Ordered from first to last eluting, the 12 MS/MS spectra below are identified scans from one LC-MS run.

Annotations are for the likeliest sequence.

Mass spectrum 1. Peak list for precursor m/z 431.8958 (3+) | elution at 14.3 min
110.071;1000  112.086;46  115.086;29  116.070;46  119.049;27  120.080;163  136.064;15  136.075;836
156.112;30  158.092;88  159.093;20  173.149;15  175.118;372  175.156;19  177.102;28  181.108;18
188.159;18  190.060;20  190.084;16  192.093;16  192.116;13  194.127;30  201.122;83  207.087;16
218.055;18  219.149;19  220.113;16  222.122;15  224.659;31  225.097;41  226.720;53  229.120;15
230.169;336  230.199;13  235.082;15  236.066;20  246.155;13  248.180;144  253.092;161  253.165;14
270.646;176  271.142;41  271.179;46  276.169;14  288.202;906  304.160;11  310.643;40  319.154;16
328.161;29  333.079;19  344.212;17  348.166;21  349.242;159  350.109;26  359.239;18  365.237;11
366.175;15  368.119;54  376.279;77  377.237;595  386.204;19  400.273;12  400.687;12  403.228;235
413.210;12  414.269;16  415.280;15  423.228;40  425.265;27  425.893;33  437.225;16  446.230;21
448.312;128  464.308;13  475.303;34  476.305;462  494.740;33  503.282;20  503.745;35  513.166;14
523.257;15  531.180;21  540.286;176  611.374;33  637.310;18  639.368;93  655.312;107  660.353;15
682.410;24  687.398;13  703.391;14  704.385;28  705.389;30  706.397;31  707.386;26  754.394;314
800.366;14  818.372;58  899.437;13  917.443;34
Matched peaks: 110.071 -> imm H; 112.086 -> imm R-NH3; 120.080 -> imm F; 136.075 -> imm Y; 158.092 -> y1-NH3; 159.093 -> y1-NH3 M+1; 175.118 -> y1; 201.122 -> internal-DI-CO; 225.097 -> internal-DH-CO; 229.120 -> internal-DI; 230.169 -> cleaved tag; 253.092 -> internal-DH; 270.646 -> y4++; 288.202 -> y2; 319.154 -> y5-H2O++; 328.161 -> y5++; 349.242 -> a1; 366.175 -> internal-HDI; 368.119 -> internal-DHD; 377.237 -> b1; 386.204 -> y3-NH3; 400.687 -> y6-H2O++; 403.228 -> y3; 425.893 -> precursor-H2O+++; 437.225 -> b5-H2O++; 446.230 -> b5++; 448.312 -> a2; 476.305 -> b2; 494.740 -> b6-H2O++; 503.745 -> b6++; 523.257 -> y4-NH3; 531.180 -> internal-YDHD; 540.286 -> y4; 611.374 -> a3; 639.368 -> b3; 655.312 -> y5; 754.394 -> b4; 800.366 -> y6-H2O; 818.372 -> y6; 899.437 -> y7-H2O; 917.443 -> y7
Interpretation: (+229.16)-FVYDHDIR (0.99)
Cleavages seen: 7 of 7; Stretches of unproven order: none

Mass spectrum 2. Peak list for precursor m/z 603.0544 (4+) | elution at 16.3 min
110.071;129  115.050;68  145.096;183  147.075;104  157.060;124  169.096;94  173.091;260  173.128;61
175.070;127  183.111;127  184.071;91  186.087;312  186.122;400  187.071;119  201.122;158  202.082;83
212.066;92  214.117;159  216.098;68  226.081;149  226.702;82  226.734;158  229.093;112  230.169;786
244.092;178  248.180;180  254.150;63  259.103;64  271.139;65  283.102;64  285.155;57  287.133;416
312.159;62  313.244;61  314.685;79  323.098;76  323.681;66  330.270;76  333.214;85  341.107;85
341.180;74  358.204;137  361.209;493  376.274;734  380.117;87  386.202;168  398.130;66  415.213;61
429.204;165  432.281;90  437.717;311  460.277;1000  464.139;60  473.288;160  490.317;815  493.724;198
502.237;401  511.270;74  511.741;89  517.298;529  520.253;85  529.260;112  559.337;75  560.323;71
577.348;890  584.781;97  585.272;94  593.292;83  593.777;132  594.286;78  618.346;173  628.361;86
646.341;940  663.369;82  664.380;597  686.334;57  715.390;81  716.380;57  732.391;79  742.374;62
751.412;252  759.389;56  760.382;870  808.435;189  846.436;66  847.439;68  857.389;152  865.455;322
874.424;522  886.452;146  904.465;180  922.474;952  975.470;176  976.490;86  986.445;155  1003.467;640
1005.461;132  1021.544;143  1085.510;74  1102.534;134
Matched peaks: 115.050 -> internal-GG; 145.096 -> internal-TA-CO; 147.075 -> internal-SS-CO; 157.060 -> internal-SS-H2O; 173.091 -> internal-TA; 173.128 -> internal-VT-CO; 175.070 -> internal-SS; 183.111 -> internal-VT-H2O; 184.071 -> internal-SN-H2O; 186.087 -> internal-AN; 186.122 -> internal-NV-CO; 187.071 -> internal-GE; 201.122 -> internal-VT; 202.082 -> internal-SN; 214.117 -> internal-NV; 216.098 -> internal-EN-CO; 226.081 -> internal-EN-H2O; 229.093 -> internal-NN; 230.169 -> cleaved tag; 244.092 -> internal-EN; 259.103 -> internal-GGGS; 271.139 -> internal-NVG; 285.155 -> internal-ANV; 287.133 -> internal-TAN; 333.214 -> a1; 361.209 -> b1; 376.274 -> y1; 386.202 -> internal-VTAN; 432.281 -> a2; 460.277 -> b2; 473.288 -> y2-NH3; 490.317 -> y2; 511.270 -> y9++; 517.298 -> b3; 559.337 -> y3-H2O; 560.323 -> y3-NH3; 577.348 -> y3; 618.346 -> a4; 646.341 -> b4; 664.380 -> y4; 732.391 -> a5; 742.374 -> b5-H2O; 751.412 -> y5; 759.389 -> y14-H2O++; 760.382 -> b5; 808.435 -> y6; 846.436 -> a6; 847.439 -> y7-H2O; 865.455 -> y7; 874.424 -> b6; 904.465 -> y8-H2O; 922.474 -> y8; 975.470 -> y18++; 986.445 -> b7-NH3; 1003.467 -> b7; 1021.544 -> y9; 1085.510 -> b8-NH3; 1102.534 -> b8
Interpretation: (+229.16)-MVGENNEVTANVGGGSSSNK(+229.16) (0.99)
Cleavages seen: 17 of 19; Stretches of unproven order: T9-N11

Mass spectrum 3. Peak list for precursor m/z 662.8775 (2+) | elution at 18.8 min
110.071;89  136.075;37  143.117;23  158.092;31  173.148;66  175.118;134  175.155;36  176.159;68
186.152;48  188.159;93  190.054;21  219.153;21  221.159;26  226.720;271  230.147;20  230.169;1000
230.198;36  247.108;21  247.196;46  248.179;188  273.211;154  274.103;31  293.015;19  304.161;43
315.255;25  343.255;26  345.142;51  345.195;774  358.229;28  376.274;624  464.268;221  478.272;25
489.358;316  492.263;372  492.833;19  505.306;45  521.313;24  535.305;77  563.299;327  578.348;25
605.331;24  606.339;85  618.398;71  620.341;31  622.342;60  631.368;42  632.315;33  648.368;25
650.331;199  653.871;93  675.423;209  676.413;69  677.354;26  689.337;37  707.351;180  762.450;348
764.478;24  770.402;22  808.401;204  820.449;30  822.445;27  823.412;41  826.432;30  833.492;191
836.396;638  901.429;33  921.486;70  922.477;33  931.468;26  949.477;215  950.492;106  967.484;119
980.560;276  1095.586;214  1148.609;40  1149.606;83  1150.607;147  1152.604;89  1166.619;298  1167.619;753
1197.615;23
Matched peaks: 230.169 -> cleaved tag; 274.103 -> internal-SGE; 345.142 -> internal-ASGE; 345.195 -> b1; 376.274 -> y1; 464.268 -> a2; 489.358 -> y2; 492.263 -> b2; 535.305 -> a3; 563.299 -> b3; 618.398 -> y3; 622.342 -> a4; 632.315 -> b4-H2O; 650.331 -> b4; 653.871 -> precursor-H2O++; 675.423 -> y4; 689.337 -> b5-H2O; 707.351 -> b5; 762.450 -> y5; 808.401 -> a6; 833.492 -> y6; 836.396 -> b6; 921.486 -> a7; 922.477 -> a7 M+1; 931.468 -> b7-H2O; 949.477 -> b7; 950.492 -> b7 M+1; 980.560 -> y7
Interpretation: (+229.16)-DFASGEIK(+229.16) (0.99)
Cleavages seen: 7 of 7; Stretches of unproven order: none

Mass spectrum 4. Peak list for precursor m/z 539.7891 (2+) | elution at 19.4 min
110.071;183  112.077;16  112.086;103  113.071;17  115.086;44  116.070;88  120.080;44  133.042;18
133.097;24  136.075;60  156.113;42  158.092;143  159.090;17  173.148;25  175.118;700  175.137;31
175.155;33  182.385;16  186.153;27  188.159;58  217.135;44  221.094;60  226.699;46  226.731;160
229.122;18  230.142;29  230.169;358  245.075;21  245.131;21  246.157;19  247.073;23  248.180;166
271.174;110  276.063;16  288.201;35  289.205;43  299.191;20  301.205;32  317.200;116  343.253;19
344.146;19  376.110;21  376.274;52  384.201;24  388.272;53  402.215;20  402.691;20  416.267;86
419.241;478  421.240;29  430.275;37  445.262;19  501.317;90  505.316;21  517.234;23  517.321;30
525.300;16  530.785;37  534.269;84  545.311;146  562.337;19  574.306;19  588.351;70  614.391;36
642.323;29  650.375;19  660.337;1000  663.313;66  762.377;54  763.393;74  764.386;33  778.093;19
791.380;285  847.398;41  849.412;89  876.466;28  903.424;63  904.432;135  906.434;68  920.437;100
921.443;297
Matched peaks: 112.086 -> imm R-NH3; 158.092 -> y1-NH3; 175.118 -> y1; 217.135 -> internal-ML-CO; 230.169 -> cleaved tag; 245.075 -> internal-ED; 245.131 -> internal-ML; 247.073 -> internal-DM; 271.174 -> y2-NH3; 288.201 -> y2; 289.205 -> a1; 317.200 -> b1; 344.146 -> internal-VED; 376.110 -> internal-EDM; 388.272 -> a2; 402.215 -> y3-NH3; 416.267 -> b2; 419.241 -> y3; 517.234 -> y4-NH3; 517.321 -> a3; 530.785 -> precursor-H2O++; 534.269 -> y4; 545.311 -> b3; 642.323 -> b4-H2O; 660.337 -> b4; 663.313 -> y5; 762.377 -> y6; 791.380 -> b5
Interpretation: (+229.16)-SVEDMLR (0.99)
Cleavages seen: 6 of 6; Stretches of unproven order: none

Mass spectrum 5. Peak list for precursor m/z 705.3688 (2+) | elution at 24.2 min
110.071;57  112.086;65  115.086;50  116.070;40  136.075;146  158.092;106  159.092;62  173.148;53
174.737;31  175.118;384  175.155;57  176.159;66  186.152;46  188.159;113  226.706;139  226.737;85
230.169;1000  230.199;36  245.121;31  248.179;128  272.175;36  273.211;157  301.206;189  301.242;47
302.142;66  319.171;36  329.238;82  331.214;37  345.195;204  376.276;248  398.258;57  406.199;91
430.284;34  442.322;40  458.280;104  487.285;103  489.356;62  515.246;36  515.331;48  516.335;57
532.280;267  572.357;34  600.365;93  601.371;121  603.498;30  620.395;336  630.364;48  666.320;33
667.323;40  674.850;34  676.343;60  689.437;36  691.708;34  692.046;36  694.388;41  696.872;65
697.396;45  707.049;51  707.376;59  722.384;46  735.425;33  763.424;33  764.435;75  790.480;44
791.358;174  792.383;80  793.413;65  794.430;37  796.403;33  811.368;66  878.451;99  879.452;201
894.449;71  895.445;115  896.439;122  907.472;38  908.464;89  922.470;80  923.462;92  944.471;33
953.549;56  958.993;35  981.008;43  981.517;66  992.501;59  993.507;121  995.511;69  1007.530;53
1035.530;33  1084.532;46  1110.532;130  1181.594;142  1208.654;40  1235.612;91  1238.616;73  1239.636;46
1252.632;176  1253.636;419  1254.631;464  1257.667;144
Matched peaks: 112.086 -> imm R-NH3; 136.075 -> imm Y; 158.092 -> y1-NH3; 159.092 -> imm W; 175.118 -> y1; 230.169 -> cleaved tag; 245.121 -> y2-NH3; 273.211 -> a1; 301.206 -> b1; 302.142 -> y3-NH3; 319.171 -> y3; 487.285 -> b2; 515.246 -> y5-NH3; 532.280 -> y5; 600.365 -> b3; 735.425 -> a4; 763.424 -> b4; 878.451 -> b5; 923.462 -> y8; 992.501 -> b6; 1235.612 -> b9
Interpretation: (+229.16)-AWLYDNVGSR (0.99)
Cleavages seen: 8 of 9; Stretches of unproven order: G8-S9
Another precursor seems to contribute: (+229.16)-DIYTAELK(+229.16) [z=2] - 376.276 -> y1; 458.280 -> b2; 489.356 -> y2; 689.437 -> y4; 722.384 -> b4; 790.480 -> y5; 922.470 -> b6; 953.549 -> y6

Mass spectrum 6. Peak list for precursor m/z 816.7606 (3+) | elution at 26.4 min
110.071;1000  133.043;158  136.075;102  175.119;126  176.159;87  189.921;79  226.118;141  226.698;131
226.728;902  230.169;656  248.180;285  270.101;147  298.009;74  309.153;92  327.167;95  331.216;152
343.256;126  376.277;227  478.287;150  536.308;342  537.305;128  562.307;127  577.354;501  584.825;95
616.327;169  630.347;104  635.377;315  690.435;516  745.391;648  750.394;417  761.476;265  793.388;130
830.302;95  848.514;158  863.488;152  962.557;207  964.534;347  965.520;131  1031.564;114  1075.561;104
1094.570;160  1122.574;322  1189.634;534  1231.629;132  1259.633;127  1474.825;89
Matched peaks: 110.071 -> imm H; 133.043 -> imm C(cam); 226.118 -> internal-PQ; 230.169 -> cleaved tag; 309.153 -> internal-PQT-H2O; 327.167 -> internal-PQT; 331.216 -> b1; 376.277 -> y1; 478.287 -> b2; 536.308 -> y2; 537.305 -> y2 M+1; 577.354 -> b3; 630.347 -> b9++; 635.377 -> y3; 690.435 -> b4; 750.394 -> y4; 761.476 -> b5; 793.388 -> b12++; 848.514 -> b6; 863.488 -> y5; 962.557 -> b7; 964.534 -> y6; 1075.561 -> y7-NH3; 1122.574 -> b8; 1189.634 -> y8; 1259.633 -> b9
Interpretation: (+229.16)-TFVIASNC(+57.02)HPQTIDVC(+57.02)K(+229.16) (0.99)
Cleavages seen: 15 of 16; Stretches of unproven order: P10-Q11

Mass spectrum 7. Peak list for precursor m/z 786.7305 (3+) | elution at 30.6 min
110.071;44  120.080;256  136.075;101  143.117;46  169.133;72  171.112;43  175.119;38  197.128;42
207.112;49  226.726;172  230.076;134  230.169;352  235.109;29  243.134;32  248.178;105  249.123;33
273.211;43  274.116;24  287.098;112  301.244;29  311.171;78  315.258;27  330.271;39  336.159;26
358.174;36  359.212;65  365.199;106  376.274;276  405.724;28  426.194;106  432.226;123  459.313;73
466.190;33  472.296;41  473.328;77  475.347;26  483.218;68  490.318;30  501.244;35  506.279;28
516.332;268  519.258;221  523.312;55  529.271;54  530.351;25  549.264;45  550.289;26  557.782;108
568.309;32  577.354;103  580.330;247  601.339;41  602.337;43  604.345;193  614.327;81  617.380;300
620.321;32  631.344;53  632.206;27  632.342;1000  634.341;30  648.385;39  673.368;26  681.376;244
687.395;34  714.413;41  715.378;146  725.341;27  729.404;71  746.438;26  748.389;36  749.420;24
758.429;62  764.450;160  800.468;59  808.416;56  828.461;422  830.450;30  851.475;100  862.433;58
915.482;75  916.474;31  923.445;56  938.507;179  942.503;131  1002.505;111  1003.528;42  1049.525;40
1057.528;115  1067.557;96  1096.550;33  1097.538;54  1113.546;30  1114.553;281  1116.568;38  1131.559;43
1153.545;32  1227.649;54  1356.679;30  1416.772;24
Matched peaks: 120.080 -> imm F; 143.117 -> internal-GL-CO; 169.133 -> internal-PV-CO; 171.112 -> internal-GL; 197.128 -> internal-PV; 207.112 -> internal-SF-CO; 230.076 -> internal-ND; 230.169 -> cleaved tag; 235.109 -> internal-SF; 243.134 -> internal-LE; 249.123 -> internal-FT; 287.098 -> internal-NDG; 311.171 -> internal-PVN; 336.159 -> internal-SFT; 376.274 -> y1; 405.724 -> y5-H2O++; 426.194 -> internal-PVND; 432.226 -> b2; 459.313 -> y2-CH4SO; 483.218 -> internal-PVNDG; 501.244 -> b3-H2O; 506.279 -> y2-NH3; 516.332 -> y3-CH4SO; 519.258 -> b3; 523.312 -> y2; 580.330 -> y3; 604.345 -> a4; 614.327 -> b4-H2O; 617.380 -> y4-CH4SO; 632.342 -> b4; 681.376 -> y4; 729.404 -> b5; 764.450 -> y5-CH4SO; 800.468 -> a6; 828.461 -> b6; 851.475 -> y6-CH4SO; 915.482 -> y6; 916.474 -> y6 M+1; 938.507 -> y7-CH4SO; 942.503 -> b7; 1002.505 -> y7; 1057.528 -> b8; 1067.557 -> y8-CH4SO; 1096.550 -> b9-H2O; 1097.538 -> b9-NH3; 1113.546 -> y8-H2O; 1114.553 -> b9; 1131.559 -> y8; 1227.649 -> b10; 1356.679 -> b11
Interpretation: (+229.16)-SDSLPVNDGLESSFTGM(+15.99)K(+229.16) (0.99)
Cleavages seen: 15 of 17; Stretches of unproven order: S1-D2, S13-F14

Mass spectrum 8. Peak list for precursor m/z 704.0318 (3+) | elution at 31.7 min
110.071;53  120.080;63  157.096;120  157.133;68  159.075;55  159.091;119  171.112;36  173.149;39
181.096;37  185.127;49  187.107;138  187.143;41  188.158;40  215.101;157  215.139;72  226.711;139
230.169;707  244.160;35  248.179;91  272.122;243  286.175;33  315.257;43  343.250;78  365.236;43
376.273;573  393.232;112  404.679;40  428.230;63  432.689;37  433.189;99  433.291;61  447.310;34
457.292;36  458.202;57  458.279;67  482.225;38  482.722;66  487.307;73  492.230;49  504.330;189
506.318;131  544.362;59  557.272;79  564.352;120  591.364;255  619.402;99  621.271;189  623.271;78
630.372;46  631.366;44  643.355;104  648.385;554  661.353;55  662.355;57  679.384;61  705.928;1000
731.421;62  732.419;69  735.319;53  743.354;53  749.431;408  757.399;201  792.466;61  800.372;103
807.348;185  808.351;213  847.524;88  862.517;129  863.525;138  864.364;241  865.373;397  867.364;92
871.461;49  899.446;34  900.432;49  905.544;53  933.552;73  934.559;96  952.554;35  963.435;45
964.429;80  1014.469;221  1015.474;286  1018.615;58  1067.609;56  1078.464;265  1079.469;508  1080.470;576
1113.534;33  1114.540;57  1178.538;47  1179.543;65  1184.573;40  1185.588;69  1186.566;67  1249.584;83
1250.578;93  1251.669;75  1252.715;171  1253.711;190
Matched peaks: 159.091 -> imm W; 230.169 -> cleaved tag; 244.160 -> y2-NH3++; 272.122 -> internal-GVD; 286.175 -> internal-ALT; 376.273 -> y1; 428.230 -> b2-CH4SO; 458.202 -> internal-WGVD; 458.279 -> y7-H2O++; 487.307 -> y2-NH3; 492.230 -> b2; 504.330 -> y2; 557.272 -> b3-CH4SO; 591.364 -> y3; 621.271 -> b3; 630.372 -> y4-H2O; 648.385 -> y4; 731.421 -> y5-H2O; 743.354 -> b4-CH4SO; 749.431 -> y5; 800.372 -> b5-CH4SO; 807.348 -> b4; 862.517 -> y6; 863.525 -> y6 M+1; 864.364 -> b5; 899.446 -> b6-CH4SO; 933.552 -> y7; 963.435 -> b6; 1014.469 -> b7-CH4SO; 1078.464 -> b7; 1113.534 -> b8-CH4SO; 1184.573 -> b9-CH4SO
Interpretation: (+229.16)-M(+15.99)DEWGVDVALTGSQK(+229.16) (0.99)
Cleavages seen: 13 of 14; Stretches of unproven order: M1-D2

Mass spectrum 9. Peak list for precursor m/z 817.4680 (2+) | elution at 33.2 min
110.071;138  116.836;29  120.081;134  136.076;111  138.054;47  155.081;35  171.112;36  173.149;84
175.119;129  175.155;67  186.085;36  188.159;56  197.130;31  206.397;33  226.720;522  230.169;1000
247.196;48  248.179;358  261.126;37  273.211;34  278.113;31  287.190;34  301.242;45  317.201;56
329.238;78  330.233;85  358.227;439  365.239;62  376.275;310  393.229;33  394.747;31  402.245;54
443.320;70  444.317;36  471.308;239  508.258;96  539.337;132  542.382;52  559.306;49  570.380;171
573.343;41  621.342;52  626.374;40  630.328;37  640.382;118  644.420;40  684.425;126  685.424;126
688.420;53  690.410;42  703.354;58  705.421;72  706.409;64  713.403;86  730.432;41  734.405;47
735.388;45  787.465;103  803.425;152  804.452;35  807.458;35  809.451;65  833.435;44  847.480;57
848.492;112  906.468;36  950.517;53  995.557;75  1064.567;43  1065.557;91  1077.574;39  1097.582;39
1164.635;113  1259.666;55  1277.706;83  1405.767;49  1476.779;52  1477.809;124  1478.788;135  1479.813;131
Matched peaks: 120.081 -> imm F; 136.076 -> imm Y; 230.169 -> cleaved tag; 330.233 -> a1; 358.227 -> b1; 376.275 -> y1; 443.320 -> a2; 444.317 -> a2 M+1; 471.308 -> b2; 539.337 -> y2; 542.382 -> a3; 570.380 -> b3; 640.382 -> y3; 684.425 -> b4; 787.465 -> y4; 847.480 -> b5; 950.517 -> y5; 1064.567 -> y6; 1077.574 -> b7-H2O; 1259.666 -> y8-NH3
Interpretation: (+229.16)-QIVNYFTYK(+229.16) (0.99)
Cleavages seen: 8 of 8; Stretches of unproven order: none

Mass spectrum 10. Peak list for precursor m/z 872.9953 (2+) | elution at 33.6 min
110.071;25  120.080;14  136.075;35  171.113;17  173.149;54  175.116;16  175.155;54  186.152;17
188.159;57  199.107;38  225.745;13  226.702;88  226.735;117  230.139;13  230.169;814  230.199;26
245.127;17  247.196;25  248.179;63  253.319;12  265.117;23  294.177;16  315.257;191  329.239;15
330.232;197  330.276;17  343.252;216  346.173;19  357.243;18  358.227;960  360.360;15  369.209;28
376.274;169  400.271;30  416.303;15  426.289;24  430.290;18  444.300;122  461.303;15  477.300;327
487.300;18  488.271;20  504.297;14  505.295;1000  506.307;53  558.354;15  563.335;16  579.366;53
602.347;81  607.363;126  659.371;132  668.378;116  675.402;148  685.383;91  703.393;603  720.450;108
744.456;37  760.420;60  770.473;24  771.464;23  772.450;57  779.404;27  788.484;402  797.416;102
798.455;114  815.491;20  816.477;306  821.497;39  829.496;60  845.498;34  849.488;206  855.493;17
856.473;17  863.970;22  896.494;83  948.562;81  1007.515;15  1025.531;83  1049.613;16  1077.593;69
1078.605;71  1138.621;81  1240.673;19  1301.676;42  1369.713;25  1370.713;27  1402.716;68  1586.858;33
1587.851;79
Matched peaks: 136.075 -> imm Y; 230.169 -> cleaved tag; 315.257 -> a1; 343.252 -> b1; 376.274 -> y1; 416.303 -> a2; 426.289 -> b2-H2O; 444.300 -> b2; 487.300 -> y2-H2O; 579.366 -> a3; 607.363 -> b3; 668.378 -> y3; 720.450 -> b4; 779.404 -> y4-H2O; 797.416 -> y4; 821.497 -> a5; 849.488 -> b5; 863.970 -> precursor-H2O++; 896.494 -> y5; 948.562 -> b6; 1007.515 -> y6-H2O; 1025.531 -> y6; 1049.613 -> a7; 1077.593 -> b7; 1078.605 -> b7 M+1; 1138.621 -> y7; 1240.673 -> b8; 1301.676 -> y8; 1369.713 -> b9; 1370.713 -> b9 M+1; 1402.716 -> y9
Interpretation: (+229.16)-ITYLEVEYEK(+229.16) (0.90)
Cleavages seen: 9 of 9; Stretches of unproven order: none

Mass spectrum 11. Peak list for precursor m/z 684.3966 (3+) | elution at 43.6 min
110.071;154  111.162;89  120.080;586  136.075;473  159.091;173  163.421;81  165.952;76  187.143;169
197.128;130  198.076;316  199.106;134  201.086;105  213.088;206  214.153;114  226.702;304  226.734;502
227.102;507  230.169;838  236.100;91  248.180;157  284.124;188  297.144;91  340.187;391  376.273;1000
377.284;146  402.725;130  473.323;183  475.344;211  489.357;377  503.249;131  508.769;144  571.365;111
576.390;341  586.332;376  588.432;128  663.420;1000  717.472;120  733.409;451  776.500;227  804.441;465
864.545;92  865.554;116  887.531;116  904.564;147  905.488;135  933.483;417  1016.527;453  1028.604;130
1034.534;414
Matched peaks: 120.080 -> imm F; 201.086 -> internal-AE; 230.169 -> cleaved tag; 376.273 -> y1; 489.357 -> y2; 576.390 -> y3; 586.332 -> b3; 663.420 -> y4; 733.409 -> b4; 776.500 -> y5; 804.441 -> b5; 887.531 -> y6-NH3; 904.564 -> y6; 905.488 -> a6; 933.483 -> b6; 1016.527 -> b7-H2O; 1034.534 -> b7
Interpretation: (+229.16)-LNEFAETIQISSLK(+229.16) (0.99)
Cleavages seen: 11 of 13; Stretches of unproven order: L1-E3

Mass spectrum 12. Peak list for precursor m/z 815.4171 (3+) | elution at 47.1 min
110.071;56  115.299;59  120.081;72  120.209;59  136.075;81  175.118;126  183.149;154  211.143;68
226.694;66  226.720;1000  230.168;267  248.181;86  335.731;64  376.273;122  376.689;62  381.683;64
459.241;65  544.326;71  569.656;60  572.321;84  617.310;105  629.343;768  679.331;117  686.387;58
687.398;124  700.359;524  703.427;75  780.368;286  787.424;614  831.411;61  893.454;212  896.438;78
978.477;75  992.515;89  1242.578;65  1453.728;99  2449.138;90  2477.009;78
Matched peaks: 110.071 -> imm H; 120.081 -> imm F; 136.075 -> imm Y; 175.118 -> y1; 230.168 -> cleaved tag; 617.310 -> y5; 679.331 -> b5; 780.368 -> b6; 831.411 -> y7; 893.454 -> b7; 978.477 -> y8; 992.515 -> b8; 1242.578 -> y10
Interpretation: (+229.16)-YGGGDTLVPLYTFVDYAAHR (0.90)
Cleavages seen: 9 of 19; Stretches of unproven order: Y1-D5, P9-L10, Y11-T12, V14-D15, Y16-H19

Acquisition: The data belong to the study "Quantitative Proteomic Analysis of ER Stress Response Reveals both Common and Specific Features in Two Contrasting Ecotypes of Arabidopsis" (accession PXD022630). Sample species: Arabidopsis thaliana. The sample: material: whole seedlings. Protease used: trypsin. Spectra were recorded on Q Exactive using HCD fragmentation.